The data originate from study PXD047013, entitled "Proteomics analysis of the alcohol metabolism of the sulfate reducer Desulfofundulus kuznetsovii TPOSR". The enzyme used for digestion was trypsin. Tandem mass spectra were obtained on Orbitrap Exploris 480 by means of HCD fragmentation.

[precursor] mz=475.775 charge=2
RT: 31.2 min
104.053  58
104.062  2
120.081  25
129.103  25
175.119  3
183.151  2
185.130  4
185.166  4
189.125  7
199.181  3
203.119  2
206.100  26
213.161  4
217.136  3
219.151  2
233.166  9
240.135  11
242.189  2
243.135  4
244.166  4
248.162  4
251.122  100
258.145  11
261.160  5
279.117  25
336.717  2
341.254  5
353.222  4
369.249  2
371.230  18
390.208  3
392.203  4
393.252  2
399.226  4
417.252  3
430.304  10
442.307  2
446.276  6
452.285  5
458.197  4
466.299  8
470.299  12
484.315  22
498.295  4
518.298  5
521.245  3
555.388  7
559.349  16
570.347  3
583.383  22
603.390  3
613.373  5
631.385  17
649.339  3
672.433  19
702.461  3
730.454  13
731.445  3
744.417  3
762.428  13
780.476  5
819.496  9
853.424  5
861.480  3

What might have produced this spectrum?
MFIEKLVA (almost certain, 99%)

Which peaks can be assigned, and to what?
M immonium at 104.053, F immonium at 120.081, int LV-CO at 185.166, y(2) at 189.125, int LV at 213.161, int FI-CO at 233.166, int EK-H2O at 240.135, int KL at 242.189, int IE at 243.135, a(2) at 251.122, int EK at 258.145, int FI at 261.160, b(2) at 279.117, y(6)++ at 336.717, int KLV at 341.254, int IEK-H2O at 353.222, int IEK at 371.230, b(3) at 392.203, y(4) at 430.304, int EKLV at 470.299, int IEKL at 484.315, int FIEK at 518.298, b(4) at 521.245, y(5) at 559.349, b(5) at 649.339, y(6) at 672.433, b(6)-H2O at 744.417, b(6) at 762.428, y(7) at 819.496, b(7) at 861.480

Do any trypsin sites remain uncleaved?
It contains 1, located after K5.

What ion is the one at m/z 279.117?
The peak at m/z 279.117 comes from b(2), that is, the first 2 residues (MF), charge 1+.

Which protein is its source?
CRISPR-associated protein TM1802 (Cas_TM1802) (SAMN02745219_03415, A0A1M6MEN3, Desulfofundulus thermosubterraneus), residues 1 to 8.

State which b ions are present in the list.
b2, b3, b4, b5, b6 and b7.